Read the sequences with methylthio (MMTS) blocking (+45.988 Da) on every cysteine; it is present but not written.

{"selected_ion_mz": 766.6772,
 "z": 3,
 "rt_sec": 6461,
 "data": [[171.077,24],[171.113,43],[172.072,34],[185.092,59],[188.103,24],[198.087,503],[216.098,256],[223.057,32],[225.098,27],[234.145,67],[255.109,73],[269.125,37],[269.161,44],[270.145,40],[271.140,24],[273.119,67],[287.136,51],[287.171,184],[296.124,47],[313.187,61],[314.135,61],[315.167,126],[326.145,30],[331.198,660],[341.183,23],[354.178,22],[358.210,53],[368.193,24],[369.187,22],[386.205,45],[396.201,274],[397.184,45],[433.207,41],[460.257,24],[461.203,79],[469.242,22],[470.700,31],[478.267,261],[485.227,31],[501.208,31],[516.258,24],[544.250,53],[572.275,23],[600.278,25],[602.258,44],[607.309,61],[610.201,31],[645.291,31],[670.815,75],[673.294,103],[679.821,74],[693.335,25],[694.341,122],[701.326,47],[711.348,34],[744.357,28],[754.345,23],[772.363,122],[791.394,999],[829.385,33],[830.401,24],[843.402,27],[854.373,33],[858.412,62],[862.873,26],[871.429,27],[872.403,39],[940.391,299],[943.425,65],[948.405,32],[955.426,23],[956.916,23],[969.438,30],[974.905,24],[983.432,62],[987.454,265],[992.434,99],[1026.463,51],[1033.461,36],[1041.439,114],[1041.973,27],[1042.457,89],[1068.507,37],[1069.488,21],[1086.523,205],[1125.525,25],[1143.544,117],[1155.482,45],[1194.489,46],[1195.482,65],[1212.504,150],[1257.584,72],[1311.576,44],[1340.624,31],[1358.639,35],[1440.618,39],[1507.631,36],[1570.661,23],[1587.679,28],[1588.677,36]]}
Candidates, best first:
1. GSAVATSHFEVGNTCPSEFPSK	almost certain, 99%
Chemical formula: C98H148N26O34S2
Precursor error: +0.2 ppm
Share of listed intensity explained: 85%
Protein: PHD finger protein 3 (PHF3, Q92576)
Protein positions: 1757-1778
Neutral mass: 2297.010 Da
Order not fixed by the main ion series: G1-A3, T6-S7, S21-K22
Assigned peaks:
234.145,y2
331.198,y3
478.267,y4
607.309,y5
694.341,y6
791.394,y7
396.201,y7++
940.391,y8
470.700,y8++
1041.439,y9
1155.482,y10
1212.504,y11
1311.576,y12
1440.618,y13
1587.679,y14
862.873,y15++
956.916,y17++
992.434,y18++
1041.973,y19++
216.098,b3
315.167,b4
386.205,b5
711.348,b8
858.412,b9
987.454,b10
1086.523,b11
1143.544,b12
572.275,b12++
1257.584,b13
1358.639,b14
679.821,b14++
1507.631,b15
313.187,y3-H2O
460.257,y4-H2O
1194.489,y11-H2O
1195.482,y11-NH3
1570.661,y14-NH3
948.405,y17-NH3++
983.432,y18-H2O++
1033.461,y19-NH3++
198.087,b3-H2O
368.193,b5-H2O
469.242,b6-H2O
693.335,b8-H2O
969.438,b10-H2O
485.227,b10-H2O++
1068.507,b11-H2O
1125.525,b12-H2O
1340.624,b14-H2O
670.815,b14-H2O++
188.103,a3
287.171,a4
358.210,a5
171.113,int. AV
172.072,int. GN
185.092,int. PS
225.098,int. SH
255.109,int. GNT-H2O
271.140,int. VGN
273.119,int. GNT
296.124,int. PSE-H2O
314.135,int. PSE
326.145,int. TSH
397.184,int. ATSH
433.207,int. FEVG
461.203,int. PSEF
501.208,int. SHFE
645.291,int. PSEFPS
1588.677,y14 13C

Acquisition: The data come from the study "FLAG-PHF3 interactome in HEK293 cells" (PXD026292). The sample comes from Homo sapiens. Experimental condition: strain: HEK293T; material: cells (anti-FLAG immunoprecipitate); time: 48 h after transfection. The sample was digested using trypsin. Spectra were acquired by HCD fragmentation; the instrument was Q Exactive.